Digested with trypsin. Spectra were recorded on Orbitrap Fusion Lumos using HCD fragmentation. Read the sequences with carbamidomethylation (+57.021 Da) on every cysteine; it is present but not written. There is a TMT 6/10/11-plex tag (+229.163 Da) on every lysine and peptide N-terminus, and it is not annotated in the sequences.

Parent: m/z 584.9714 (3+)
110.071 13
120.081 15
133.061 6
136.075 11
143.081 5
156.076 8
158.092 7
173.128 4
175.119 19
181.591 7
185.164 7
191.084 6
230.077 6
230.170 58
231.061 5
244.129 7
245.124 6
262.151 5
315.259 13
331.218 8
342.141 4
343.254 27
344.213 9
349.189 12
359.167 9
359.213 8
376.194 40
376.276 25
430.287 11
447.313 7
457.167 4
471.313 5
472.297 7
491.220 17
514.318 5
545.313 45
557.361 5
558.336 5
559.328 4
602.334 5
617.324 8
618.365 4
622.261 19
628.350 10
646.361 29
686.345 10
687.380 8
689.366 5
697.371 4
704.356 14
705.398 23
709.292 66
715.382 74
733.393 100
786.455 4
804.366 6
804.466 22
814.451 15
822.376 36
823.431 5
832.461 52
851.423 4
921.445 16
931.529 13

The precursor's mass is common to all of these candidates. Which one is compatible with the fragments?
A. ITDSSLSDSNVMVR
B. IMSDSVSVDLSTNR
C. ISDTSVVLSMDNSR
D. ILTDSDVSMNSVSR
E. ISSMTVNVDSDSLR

The answer is C, ISDTSVVLSMDNSR.

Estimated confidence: firm
Peak annotations:
ion	m/z
y1-NH3	158.092
y1	175.119
DN internal	230.077
cleaved tag	230.170
y2-NH3	245.124
y2	262.151
a1	315.259
b1	343.254
y3-NH3	359.167
y3	376.194
b2	430.287
y4	491.220
b3	545.313
a4	618.365
y5	622.261
b4-H2O	628.350
b4	646.361
a5	705.398
y6	709.292
b5-H2O	715.382
b5	733.393
y7-H2O	804.366
a6	804.466
b6-H2O	814.451
y7	822.376
b6	832.461
y8	921.445
b7	931.529